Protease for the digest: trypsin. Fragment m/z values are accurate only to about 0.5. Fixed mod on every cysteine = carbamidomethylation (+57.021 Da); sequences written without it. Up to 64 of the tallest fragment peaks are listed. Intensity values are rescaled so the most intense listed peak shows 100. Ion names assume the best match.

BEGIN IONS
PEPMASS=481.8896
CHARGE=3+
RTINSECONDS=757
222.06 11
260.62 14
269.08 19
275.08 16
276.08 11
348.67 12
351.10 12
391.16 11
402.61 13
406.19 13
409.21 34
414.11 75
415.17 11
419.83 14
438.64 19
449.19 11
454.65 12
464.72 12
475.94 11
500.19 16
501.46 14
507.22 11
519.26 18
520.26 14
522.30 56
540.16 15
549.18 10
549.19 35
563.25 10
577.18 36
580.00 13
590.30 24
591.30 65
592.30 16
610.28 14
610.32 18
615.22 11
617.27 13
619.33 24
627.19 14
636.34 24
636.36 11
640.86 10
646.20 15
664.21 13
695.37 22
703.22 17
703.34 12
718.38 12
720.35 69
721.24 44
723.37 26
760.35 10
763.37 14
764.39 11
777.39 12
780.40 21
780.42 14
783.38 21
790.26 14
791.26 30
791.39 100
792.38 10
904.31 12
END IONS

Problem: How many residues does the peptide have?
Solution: Peptide length = 12 residues.

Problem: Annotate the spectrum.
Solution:
* 409.21 = y3 +YVK
* 522.30 = y4 +L
* 636.34 = y5 +N
* 723.37 = y6 +S
* 780.40 = y7 +G
* 414.11 = b3 +M(ox)HE
* 577.18 = b4 +Y
* 664.21 = b5 +S
* 619.33 = y5-17
* 646.20 = b5-18
* 703.22 = b6-18
* 790.26 = b7-18
* 904.31 = b8-18
* 549.19 = a4
* 391.16 = y3-18 or y7^2
* 415.17 = b3 M+1

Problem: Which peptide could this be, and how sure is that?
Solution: M(ox)HEYSGSNLYVK, 0.99

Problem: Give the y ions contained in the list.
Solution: y3, y4, y5, y6 and y7.

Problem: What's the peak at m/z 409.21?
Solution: m/z 409.21 = y3; the last 3 residues (YVK), charge 1+.

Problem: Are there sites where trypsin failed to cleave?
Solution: No site was missed.

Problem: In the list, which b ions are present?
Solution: b3, b4 and b5.